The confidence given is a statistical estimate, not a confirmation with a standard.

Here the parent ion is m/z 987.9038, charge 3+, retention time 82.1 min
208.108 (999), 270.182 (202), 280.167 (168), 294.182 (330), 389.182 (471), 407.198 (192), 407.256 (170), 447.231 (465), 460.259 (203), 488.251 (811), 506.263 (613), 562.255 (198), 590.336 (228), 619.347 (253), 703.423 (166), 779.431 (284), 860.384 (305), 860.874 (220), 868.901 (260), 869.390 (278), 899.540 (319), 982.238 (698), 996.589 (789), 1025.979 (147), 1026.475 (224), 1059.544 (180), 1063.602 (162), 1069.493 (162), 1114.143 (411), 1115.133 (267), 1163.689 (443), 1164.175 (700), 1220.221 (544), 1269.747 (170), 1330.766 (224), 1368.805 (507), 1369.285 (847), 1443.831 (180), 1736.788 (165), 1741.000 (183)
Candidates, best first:
* QPPTVIVTNEPRPPLVINPPPANIIFK: very likely, 90%
Mods: none | Chemical formula: C139H225N35O36 | Theoretical neutral mass: 2960.6851 Da | Precursor error: +1.5 ppm | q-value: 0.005 | Source protein: Pv-fam-g protein (PF3D7_1455300, Q8IKS5) | Residues: 202-228 | Organism: Plasmodium falciparum
Ion assignments:
m/z 208.108: b2-H2O+
m/z 294.182: y2+
m/z 407.198: b4-NH3+
m/z 506.263: b5-NH3+
m/z 590.336: internal-PPPANI
m/z 619.347: b6-NH3+
m/z 899.540: y8+
m/z 982.238: prec-NH3+++
m/z 996.589: y9+
m/z 1063.602: y19++
m/z 1114.143: y20++
m/z 1163.689: y21++
m/z 1220.221: y22++
m/z 1269.747: y23++
m/z 1368.805: y25++

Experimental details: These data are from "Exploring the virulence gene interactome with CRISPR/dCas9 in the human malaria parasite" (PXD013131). The analysed material came from Plasmodium falciparum 3D7. The sample: strain: 3D7. The digesting enzyme was trypsin. Spectra were acquired by HCD fragmentation; the instrument was Q Exactive HF-X.